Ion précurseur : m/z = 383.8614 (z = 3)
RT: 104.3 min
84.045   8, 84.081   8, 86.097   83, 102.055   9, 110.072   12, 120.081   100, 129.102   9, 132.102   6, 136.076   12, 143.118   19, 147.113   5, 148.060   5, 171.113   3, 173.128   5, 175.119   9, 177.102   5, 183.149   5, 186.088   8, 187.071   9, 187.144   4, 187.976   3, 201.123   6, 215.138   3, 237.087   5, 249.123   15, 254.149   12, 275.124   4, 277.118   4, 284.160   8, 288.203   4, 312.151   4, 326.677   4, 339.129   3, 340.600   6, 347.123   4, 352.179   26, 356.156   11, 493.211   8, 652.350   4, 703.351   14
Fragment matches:
148.060,y1+ +E
356.156,y3+ +HA
493.211,y4+ +H
703.351,y6+ +PL
352.179,y6++
277.118,b2+ +FE
249.123,a2+
143.118,internal GL-CO
171.113,internal GL
187.071,internal EG
275.124,internal HH
84.045,immonium E-H2O
86.097,immonium L/I
102.055,immonium E
110.072,immonium H
120.081,immonium F
Top candidate: FEGLPLHHAE
Assignment confidence: 98%
Modifications: none | Elemental formula: C53H76N14O15 | Mass error: +0.8 ppm | Share of listed intensity explained: 70% | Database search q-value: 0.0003 | Neutral mass: 1148.562 Da | Cleavage: one end was not made by the enzyme

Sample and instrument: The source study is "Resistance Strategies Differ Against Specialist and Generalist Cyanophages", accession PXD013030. The sample: organism: Synechococcus; treatment: cyanophage infection. Peptides were produced with trypsin as the protease. The peptide ions were fragmented by HCD; the mass spectrometer was Q Exactive.